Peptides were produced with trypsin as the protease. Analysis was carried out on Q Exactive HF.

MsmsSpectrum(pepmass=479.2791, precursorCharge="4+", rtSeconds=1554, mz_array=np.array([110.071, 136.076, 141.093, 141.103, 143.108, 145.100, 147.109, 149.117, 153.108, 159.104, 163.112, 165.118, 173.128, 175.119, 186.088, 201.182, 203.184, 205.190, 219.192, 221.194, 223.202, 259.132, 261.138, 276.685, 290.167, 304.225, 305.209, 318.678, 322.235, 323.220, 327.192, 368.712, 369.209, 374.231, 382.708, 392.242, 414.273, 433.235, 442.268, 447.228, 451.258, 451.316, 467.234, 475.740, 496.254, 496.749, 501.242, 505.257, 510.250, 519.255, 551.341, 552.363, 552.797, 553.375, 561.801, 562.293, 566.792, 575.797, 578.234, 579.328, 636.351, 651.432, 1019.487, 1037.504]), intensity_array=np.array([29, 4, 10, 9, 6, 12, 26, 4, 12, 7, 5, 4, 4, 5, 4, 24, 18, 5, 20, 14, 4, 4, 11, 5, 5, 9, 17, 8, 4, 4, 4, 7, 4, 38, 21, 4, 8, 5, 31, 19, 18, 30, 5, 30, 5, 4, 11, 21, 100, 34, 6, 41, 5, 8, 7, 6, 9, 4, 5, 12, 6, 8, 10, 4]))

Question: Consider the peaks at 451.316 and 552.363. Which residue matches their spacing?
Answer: For a gap of 101.047, the match is threonine (T), with residue mass 101.048.

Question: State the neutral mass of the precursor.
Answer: 1913.087 Da, found by subtracting 1.00728 from the m/z and multiplying the difference by 4.

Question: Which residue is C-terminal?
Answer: That is lysine (K).

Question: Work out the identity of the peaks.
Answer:
451.316 y1 +K[iTRAQ8plex]
552.363 y2 +T
276.685 y2++
651.432 y3 +V
442.268 b1 +[iTRAQ8plex]-H
579.328 b2 +H
290.167 b2++
636.351 b3 +G
318.678 b3++
382.708 b4++ +Q
447.228 b5++ +E
475.740 b6++ +G
1037.504 b7 +S
519.255 b7++
575.797 b8++ +I
1019.487 b7-H2O
510.250 b7-H2O++
566.792 b8-H2O++
414.273 a1
186.088 int(GQ)
110.071 immonium H
305.209 whole tag

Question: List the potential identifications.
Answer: {"[iTRAQ8plex]-HHGQEGSILVTK[iTRAQ8plex]": "99%"}

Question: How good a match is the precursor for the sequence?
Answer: With a calculated m/z of 479.2809, the error comes to -3.7 ppm.

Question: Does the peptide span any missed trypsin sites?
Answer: No site was missed.